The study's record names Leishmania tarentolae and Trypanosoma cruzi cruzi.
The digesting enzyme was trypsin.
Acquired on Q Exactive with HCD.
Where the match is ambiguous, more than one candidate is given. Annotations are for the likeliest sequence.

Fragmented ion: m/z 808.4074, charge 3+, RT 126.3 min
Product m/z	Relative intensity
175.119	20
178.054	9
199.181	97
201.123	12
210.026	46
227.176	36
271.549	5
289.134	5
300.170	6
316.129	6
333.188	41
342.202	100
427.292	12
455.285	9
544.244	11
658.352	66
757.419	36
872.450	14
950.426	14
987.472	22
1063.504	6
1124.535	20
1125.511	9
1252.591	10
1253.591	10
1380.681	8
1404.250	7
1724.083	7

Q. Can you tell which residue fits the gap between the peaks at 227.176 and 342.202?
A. A residue mass of 115.027, that of aspartate (D), matches the observed gap of 115.026.

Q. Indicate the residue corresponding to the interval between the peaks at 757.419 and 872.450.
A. A gap of 115.031 fits aspartate (D), residue mass 115.027.

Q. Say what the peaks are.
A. 175.12 (y1 +R), 333.19 (y3 +SA), 658.35 (y6 +PLD), 757.42 (y7 +V), 872.45 (y8 +D), 987.47 (y9 +D), 1124.54 (y10 +H), 1252.59 (y11 +Q), 1380.68 (y12 +K), 227.18 (b2 +LL), 342.20 (b3 +D), 455.29 (b4 +L), 199.18 (a2), 427.29 (a4), 289.13 (int. C[Carbamidomethyl]K), 300.17 (int. LW), 316.13 (int. WE), 544.24 (int. DLWE), 1253.59 (y11 iso1)

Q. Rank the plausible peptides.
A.
1) LLDLWELC[Carbamidomethyl]KQHDDVPLDSAR (confidence 0.99)

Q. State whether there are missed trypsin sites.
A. The missed-cleavage count is 1, with no cut after K9.

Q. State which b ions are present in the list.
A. b2, b3 and b4.

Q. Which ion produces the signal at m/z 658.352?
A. At m/z 658.352 the ion is y6, which denotes the last 6 residues (PLDSAR), charge 1+.

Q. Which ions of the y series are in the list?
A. y1, y3, y6, y7, y8, y9, y10, y11 and y12.